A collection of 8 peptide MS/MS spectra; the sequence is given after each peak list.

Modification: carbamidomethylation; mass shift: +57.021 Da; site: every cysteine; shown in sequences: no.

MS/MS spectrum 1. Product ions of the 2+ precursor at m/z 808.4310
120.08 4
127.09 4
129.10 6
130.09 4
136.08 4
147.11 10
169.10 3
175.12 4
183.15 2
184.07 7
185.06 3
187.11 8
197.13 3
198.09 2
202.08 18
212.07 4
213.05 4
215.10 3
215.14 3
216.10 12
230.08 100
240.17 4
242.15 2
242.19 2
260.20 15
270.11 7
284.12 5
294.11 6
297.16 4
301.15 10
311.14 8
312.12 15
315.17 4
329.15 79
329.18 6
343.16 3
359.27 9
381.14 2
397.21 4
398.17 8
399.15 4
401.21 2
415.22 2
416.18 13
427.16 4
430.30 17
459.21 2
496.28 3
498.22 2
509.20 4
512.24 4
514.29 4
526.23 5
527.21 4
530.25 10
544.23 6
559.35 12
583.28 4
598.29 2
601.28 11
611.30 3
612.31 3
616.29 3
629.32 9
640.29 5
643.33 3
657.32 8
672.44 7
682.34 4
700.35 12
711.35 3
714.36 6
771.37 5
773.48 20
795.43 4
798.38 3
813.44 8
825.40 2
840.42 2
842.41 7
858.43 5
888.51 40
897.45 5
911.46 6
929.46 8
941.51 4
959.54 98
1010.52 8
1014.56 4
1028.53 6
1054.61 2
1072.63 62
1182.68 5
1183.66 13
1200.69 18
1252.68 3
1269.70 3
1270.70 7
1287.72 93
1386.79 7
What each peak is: y1-H2O = 129.10, y1-NH3 = 130.09, y1 = 147.11, int(VS-H2O) = 169.10, int(VS) = 187.11, int(TL-H2O) = 197.13, int(SQ-H2O) = 198.09, a2 = 202.08, b2-H2O = 212.07, b2-NH3 = 213.05, int(DV) = 215.10, int(TL) = 215.14, int(SQ) = 216.10, b2 = 230.08, int(QL) = 242.15, y2-H2O = 242.19, y2 = 260.20, int(VSQ-H2O) = 297.16, a3 = 301.15, b3-H2O = 311.14, b3-NH3 = 312.12, int(VSQ) = 315.17, b3 = 329.15, int(SQL) = 329.18, y3 = 359.27, b4-H2O = 398.17, b4-NH3 = 399.15, int(TLEA) = 415.22, b4 = 416.18, y4 = 430.30, int(DTLE) = 459.21, b5-H2O = 526.23, b5-NH3 = 527.21, b5 = 544.23, y5 = 559.35, b6-NH3 = 640.29, b6 = 657.32, y6 = 672.44, y7 = 773.48, y8 = 888.51, y9 = 959.54, y10 = 1072.63, y11-H2O = 1182.68, y11-NH3 = 1183.66, y11 = 1200.69, y12-H2O = 1269.70, y12-NH3 = 1270.70, y12 = 1287.72, y13 = 1386.79
ID: NDVSQLADTLEAVLK - very high

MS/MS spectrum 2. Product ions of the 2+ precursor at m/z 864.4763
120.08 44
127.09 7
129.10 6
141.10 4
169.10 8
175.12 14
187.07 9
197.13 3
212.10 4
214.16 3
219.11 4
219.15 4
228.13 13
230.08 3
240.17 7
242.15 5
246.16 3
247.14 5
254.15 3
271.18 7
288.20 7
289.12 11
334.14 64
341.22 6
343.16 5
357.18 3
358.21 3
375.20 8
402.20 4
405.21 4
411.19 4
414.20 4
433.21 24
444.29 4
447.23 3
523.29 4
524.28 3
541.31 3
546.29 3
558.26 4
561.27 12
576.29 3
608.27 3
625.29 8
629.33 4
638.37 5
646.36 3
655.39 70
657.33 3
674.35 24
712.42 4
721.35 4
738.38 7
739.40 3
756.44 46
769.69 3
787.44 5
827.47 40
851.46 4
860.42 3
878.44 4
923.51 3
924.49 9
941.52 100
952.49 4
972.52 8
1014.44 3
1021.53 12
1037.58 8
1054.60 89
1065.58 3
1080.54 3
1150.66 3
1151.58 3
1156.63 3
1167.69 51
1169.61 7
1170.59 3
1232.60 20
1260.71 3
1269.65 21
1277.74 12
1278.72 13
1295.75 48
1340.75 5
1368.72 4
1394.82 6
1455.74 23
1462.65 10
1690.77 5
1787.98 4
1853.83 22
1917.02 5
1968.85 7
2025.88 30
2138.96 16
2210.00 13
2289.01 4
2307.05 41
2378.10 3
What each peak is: imm(F) = 120.08, y1 = 175.12, b2 = 187.07, int(PN) = 212.10, int(QL-CO) = 214.16, int(AF) = 219.11, int(FV-CO) = 219.15, int(VQ) = 228.13, int(QL) = 242.15, int(FV) = 247.14, y2-NH3 = 271.18, y2 = 288.20, b3 = 334.14, int(VQL) = 341.22, int(FVQ) = 375.20, a4 = 405.21, b4 = 433.21, y4 = 444.29, y5-NH3 = 541.31, b5 = 561.27, y6-NH3 = 638.37, a6 = 646.36, y6 = 655.39, b6-NH3 = 657.33, b6 = 674.35, y7 = 756.44, b7 = 787.44, y8 = 827.47, y9-H2O = 923.51, y9-NH3 = 924.49, y9 = 941.52, b9 = 972.52, y10-NH3 = 1037.58, y10 = 1054.60, y11-NH3 = 1150.66, y11 = 1167.69, y12-H2O = 1277.74, y12-NH3 = 1278.72, y12 = 1295.75, y13 = 1394.82
ID: DAFVQLLNATPNGVIR - very high

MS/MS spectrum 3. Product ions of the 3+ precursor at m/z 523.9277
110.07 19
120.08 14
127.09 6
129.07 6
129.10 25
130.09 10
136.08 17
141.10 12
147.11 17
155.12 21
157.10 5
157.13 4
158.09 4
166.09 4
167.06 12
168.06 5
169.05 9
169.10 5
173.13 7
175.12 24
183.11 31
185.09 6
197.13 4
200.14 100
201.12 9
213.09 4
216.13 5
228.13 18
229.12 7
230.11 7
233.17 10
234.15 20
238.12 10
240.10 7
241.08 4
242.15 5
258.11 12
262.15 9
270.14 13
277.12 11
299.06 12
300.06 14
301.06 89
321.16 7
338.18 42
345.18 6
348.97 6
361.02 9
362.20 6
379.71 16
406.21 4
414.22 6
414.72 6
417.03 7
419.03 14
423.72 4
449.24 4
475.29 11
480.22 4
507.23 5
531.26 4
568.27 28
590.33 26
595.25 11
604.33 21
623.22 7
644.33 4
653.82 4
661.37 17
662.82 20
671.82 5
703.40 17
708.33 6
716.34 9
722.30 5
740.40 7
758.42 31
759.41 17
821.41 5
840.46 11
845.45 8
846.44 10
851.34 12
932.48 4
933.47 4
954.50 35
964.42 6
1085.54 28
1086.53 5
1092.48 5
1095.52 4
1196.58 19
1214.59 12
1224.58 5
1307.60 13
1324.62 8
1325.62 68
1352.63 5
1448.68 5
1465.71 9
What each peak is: imm(H) = 110.07, y1-H2O = 129.10, y1-NH3 = 130.09, y1 = 147.11, a2 = 200.14, y2-H2O = 216.13, b2 = 228.13, y2 = 234.15, b3-H2O = 338.18, y3-NH3 = 345.18, y3 = 362.20, y8^2 = 449.24, y4 = 475.29, y5 = 604.33, y12-H2O^2 = 662.82, y12^2 = 671.82, y6 = 703.40, y7 = 840.46, y9 = 954.50, y10 = 1085.54, y11-H2O = 1196.58, y11 = 1214.59, y12-H2O = 1324.62, y12-NH3 = 1325.62
ID: NIQEMGGHVEIQSK - very high

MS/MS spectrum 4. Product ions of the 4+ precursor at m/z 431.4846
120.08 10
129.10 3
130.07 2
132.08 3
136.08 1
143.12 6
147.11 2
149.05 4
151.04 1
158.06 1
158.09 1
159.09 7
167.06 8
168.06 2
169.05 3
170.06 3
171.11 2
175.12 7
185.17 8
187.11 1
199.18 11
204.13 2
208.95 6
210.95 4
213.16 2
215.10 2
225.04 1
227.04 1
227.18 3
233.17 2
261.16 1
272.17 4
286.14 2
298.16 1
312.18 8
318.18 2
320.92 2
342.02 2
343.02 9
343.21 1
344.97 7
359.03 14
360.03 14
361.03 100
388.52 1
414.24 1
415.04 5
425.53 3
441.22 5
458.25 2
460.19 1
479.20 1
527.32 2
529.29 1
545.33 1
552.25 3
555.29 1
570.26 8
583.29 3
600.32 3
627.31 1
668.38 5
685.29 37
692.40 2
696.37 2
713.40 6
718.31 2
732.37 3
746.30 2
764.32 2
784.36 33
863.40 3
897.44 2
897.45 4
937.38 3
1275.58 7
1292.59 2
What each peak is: b2^2 = 158.09, imm(W) = 159.09, y1 = 175.12, int(DLG) = 286.14, b2-NH3 = 298.16, y2 = 312.18, int(KDLG) = 414.24, y3 = 441.22, y4-H2O = 552.25, y4 = 570.26, b5-NH3 = 583.29, b5 = 600.32, y5 = 685.29, b6-NH3 = 696.37, b6 = 713.40, y6 = 784.36, y7 = 897.45
ID: WKDLGLLIVDEEHR - very high

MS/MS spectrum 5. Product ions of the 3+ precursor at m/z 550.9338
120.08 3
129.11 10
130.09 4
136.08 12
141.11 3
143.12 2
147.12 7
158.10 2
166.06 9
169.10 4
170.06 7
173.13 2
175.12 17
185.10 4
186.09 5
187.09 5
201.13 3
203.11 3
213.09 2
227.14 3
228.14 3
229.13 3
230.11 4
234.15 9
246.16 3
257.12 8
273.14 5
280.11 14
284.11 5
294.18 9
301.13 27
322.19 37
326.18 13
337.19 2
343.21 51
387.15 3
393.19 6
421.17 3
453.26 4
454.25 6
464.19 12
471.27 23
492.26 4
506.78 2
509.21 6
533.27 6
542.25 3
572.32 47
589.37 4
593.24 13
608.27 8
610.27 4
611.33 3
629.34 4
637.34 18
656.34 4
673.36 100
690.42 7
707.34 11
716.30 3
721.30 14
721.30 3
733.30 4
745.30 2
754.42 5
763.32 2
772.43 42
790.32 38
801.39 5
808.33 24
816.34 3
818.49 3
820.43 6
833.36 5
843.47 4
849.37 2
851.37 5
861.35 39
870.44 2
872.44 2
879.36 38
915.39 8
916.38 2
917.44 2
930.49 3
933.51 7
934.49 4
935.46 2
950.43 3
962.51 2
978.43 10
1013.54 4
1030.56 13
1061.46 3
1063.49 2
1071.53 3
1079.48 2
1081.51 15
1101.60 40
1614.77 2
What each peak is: y2-NH3 = 229.13, int(TQ) = 230.11, y2 = 246.16, a2 = 273.14, b2 = 301.13, y3-NH3 = 326.18, y6^2 = 337.19, y3 = 343.21, int(YEQ) = 421.17, y4-H2O = 453.26, y4-NH3 = 454.25, b3 = 464.19, y4 = 471.27, y5 = 572.32, b4 = 593.24, y6-NH3 = 656.34, y6 = 673.36, b5 = 721.30, y7-H2O = 754.42, y7 = 772.43, b6-H2O = 790.32, b6 = 808.33, y8 = 843.47, a7 = 851.37, b7-H2O = 861.35, b7 = 879.36, y9 = 930.49, b8 = 978.43, b9-H2O = 1061.46, b9 = 1079.48
ID: YHYEQSAVTTQPAR - very high

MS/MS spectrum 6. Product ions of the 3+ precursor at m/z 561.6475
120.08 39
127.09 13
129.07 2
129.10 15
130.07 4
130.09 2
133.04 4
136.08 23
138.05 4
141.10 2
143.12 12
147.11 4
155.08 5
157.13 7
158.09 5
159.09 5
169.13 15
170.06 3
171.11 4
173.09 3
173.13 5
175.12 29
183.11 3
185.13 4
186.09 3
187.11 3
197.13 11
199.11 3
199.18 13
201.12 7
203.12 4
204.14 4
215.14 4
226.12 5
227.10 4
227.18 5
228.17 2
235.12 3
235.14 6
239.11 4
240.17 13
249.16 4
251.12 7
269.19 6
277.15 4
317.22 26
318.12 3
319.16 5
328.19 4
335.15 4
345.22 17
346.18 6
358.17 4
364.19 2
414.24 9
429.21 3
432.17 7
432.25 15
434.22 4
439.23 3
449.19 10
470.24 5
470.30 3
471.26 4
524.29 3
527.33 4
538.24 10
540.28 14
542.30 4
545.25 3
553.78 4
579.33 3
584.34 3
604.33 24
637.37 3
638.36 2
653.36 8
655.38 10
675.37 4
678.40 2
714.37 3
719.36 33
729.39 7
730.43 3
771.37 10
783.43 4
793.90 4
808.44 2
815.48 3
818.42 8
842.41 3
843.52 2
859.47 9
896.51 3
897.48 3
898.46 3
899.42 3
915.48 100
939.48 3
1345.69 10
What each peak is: imm(C(cam)) = 133.04, y1-NH3 = 158.09, y1 = 175.12, a2 = 199.18, b2 = 227.18, int(ATAN) = 358.17, y3 = 434.22, b5 = 470.30, b6 = 584.34, y5 = 604.33, b7-H2O = 637.37, b7-NH3 = 638.36, b7 = 655.38, y6 = 719.36, y7 = 818.42, y8 = 915.48
ID: ILATANAIPVDGLCVR - very high

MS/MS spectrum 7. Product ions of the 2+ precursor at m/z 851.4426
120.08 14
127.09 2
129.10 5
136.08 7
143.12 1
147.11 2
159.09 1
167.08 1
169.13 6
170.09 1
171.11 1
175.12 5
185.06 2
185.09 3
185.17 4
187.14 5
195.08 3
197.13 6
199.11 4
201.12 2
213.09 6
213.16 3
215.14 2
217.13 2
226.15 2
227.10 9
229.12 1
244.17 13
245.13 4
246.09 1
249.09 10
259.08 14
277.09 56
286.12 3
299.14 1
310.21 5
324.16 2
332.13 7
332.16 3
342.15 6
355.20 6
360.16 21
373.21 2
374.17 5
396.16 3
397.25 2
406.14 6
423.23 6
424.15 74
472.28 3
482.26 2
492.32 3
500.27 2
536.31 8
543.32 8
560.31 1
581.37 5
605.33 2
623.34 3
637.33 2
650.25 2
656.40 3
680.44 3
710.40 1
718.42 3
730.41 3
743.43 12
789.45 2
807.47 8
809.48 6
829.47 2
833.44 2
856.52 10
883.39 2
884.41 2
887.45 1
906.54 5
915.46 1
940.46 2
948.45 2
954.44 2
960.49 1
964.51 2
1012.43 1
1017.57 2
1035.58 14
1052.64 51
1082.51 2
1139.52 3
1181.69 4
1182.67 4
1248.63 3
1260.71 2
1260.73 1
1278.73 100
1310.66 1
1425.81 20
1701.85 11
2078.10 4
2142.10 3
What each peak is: imm(F) = 120.08, y1-H2O = 129.10, int(AV-CO) = 143.12, y1 = 147.11, int(PV-CO) = 169.13, int(AV) = 171.11, int(VI-CO) = 185.17, int(PV) = 197.13, int(PE-CO) = 199.11, int(IS) = 201.12, b2-CH4SO = 213.09, int(VI) = 213.16, int(FP-CO) = 217.13, y2-H2O = 226.15, int(PE) = 227.10, int(VE) = 229.12, y2 = 244.17, int(FP) = 245.13, a2 = 249.09, b2-H2O = 259.08, b2 = 277.09, int(PVI) = 310.21, int(PEP) = 324.16, y3-H2O = 355.20, b3-CH4SO = 360.16, y3 = 373.21, int(EFP) = 374.17, a3 = 396.16, int(PVIS) = 397.25, b3-H2O = 406.14, int(PEPV) = 423.23, b3 = 424.15, y4 = 472.28, int(PEPVI) = 536.31, y5 = 543.32, int(PVISIA) = 581.37, int(PEPVIS) = 623.34, b5 = 650.25, y6 = 656.40, y7 = 743.43, y8 = 856.52, y10 = 1052.64, y11 = 1181.69, y12-H2O = 1260.73, y12 = 1278.73, y13 = 1425.81
ID: M(+15.99)EFPEPVISIAVEPK - very high

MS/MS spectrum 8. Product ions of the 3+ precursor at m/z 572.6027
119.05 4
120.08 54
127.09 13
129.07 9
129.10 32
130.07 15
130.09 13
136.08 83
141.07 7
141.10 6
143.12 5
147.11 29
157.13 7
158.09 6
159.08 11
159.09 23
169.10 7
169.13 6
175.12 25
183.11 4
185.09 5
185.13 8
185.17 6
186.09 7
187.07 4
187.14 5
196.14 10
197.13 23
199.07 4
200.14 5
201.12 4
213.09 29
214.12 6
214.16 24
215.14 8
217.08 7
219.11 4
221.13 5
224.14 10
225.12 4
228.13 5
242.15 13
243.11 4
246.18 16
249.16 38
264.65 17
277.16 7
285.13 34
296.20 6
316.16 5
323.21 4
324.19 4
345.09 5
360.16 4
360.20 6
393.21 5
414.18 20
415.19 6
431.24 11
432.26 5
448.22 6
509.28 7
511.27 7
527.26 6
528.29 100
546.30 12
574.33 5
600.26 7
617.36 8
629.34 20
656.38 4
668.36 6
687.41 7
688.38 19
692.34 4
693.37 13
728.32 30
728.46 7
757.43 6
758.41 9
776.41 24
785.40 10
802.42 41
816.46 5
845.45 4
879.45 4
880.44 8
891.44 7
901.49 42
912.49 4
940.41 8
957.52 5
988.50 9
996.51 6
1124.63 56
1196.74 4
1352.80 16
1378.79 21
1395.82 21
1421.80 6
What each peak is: imm(F) = 120.08, y1-NH3 = 158.09, imm(W) = 159.09, y1 = 175.12, y5^2 = 264.65, b2 = 285.13, int(PDF) = 360.16, y3 = 360.20, b3 = 414.18, y4 = 431.24, y5-NH3 = 511.27, y5 = 528.29, b4 = 600.26, y6 = 629.34, b5 = 728.32, y7 = 776.41, y8 = 891.44, b7 = 940.41, y9 = 988.50
ID: FHEWQPDFTPANAR - very high

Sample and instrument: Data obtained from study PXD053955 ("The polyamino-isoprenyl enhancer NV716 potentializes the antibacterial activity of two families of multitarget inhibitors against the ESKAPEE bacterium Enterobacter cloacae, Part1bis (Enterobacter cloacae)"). Sample origin: Enterobacter cloacae. Digestion enzyme: trypsin. Which instrument? Q Exactive Plus. Fragments with a clear isotope pattern were recalculated as singly charged ions.